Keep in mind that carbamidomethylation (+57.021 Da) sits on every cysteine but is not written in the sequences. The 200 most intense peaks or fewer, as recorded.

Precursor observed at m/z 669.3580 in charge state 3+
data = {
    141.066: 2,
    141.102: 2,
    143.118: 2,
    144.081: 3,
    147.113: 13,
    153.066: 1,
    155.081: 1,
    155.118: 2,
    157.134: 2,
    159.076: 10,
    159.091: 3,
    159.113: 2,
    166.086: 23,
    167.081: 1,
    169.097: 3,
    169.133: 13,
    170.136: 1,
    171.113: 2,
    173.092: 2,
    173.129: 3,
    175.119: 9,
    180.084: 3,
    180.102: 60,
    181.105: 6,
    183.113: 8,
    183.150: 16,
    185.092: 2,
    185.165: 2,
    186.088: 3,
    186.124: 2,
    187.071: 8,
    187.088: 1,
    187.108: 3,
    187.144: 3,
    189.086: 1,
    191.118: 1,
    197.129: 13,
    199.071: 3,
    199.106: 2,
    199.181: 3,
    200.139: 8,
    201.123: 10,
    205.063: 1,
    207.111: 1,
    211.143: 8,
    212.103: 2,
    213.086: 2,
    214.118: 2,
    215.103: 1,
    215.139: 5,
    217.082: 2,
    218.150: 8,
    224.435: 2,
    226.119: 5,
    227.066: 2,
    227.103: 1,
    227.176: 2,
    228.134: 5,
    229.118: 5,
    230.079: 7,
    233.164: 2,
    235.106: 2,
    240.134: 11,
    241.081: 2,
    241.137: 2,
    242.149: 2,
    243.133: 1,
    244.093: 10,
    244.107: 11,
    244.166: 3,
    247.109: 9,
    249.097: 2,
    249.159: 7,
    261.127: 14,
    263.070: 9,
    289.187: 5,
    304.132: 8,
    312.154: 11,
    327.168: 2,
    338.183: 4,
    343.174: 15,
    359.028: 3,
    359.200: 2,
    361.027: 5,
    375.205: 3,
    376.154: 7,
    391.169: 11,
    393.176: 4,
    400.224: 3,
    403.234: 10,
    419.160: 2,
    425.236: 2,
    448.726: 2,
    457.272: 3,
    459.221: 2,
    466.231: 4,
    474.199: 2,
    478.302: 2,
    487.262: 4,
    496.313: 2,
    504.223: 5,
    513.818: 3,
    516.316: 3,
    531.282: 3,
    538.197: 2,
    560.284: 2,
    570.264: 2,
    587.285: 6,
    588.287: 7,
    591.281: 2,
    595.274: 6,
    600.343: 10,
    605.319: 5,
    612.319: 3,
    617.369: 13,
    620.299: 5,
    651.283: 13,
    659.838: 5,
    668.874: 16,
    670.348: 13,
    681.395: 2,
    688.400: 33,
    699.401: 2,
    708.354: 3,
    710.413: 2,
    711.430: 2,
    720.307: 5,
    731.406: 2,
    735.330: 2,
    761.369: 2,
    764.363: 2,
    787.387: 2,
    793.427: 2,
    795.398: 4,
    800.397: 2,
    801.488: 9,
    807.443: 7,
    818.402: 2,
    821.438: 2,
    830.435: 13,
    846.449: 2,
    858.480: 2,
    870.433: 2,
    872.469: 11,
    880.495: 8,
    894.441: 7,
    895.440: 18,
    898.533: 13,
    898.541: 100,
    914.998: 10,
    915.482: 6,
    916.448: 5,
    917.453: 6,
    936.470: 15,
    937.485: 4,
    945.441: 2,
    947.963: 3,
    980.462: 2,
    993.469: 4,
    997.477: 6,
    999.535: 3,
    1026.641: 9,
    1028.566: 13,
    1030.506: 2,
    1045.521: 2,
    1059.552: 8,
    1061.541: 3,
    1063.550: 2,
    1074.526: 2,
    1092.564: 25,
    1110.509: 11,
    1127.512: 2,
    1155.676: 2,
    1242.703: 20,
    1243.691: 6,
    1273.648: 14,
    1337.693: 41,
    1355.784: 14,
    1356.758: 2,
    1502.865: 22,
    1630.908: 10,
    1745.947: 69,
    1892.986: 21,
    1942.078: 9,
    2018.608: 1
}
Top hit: LM(ox)DQFLSEKPIATINAAK, probability 0.99
Molecular formula: C89H148N22O28S
Monoisotopic mass: 2005.0554 Da
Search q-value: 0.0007
Source protein: Synaptobrevin homolog YKT6 (SMACR_01930, A0A8S8ZGL1)
Protein positions: 96-113
Species: Sordaria macrospora
Neutral mass: 2005.052 Da
Order not shown by the fragments: none
Annotation: 147.113 [y1], 197.129 [b2-CH4SO], 200.139 [y2-H2O], 201.123 [y2-NH3], 218.150 [y2], 261.127 [b2], 289.187 [y3], 312.154 [b3-CH4SO], 376.154 [b3], 403.234 [y4], 496.313 [PIATI internal], 513.818 [y10++], 516.316 [y5], 538.197 [M(ox)DQF internal], 587.285 [b5-CH4SO], 600.343 [y6-NH3], 617.369 [y6], 651.283 [b5], 659.838 [b11++], 688.400 [y7], 764.363 [b6], 793.427 [b14-H2O++], 801.488 [y8], 807.443 [y15-NH3++], 898.533 [y9], 1026.641 [y10], 1155.676 [y11], 1242.703 [y12], 1355.784 [y13], 1502.865 [y14], 1630.908 [y15], 1745.947 [y16], 1892.986 [y17]

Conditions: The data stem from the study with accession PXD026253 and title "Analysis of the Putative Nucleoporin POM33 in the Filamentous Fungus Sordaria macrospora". The analysed material came from Sordaria macrospora. Sample details: material: mycelium; medium: biomalt maize medium (BMM), liquid; time: 3 days growth; extract: anti-TagRFP-T pulldown, in-gel tryptic digest. The peptides result from digestion with trypsin. MS/MS acquired on Q Exactive HF. Fragment peaks have been charge-reduced to 1+ wherever their charge could be determined.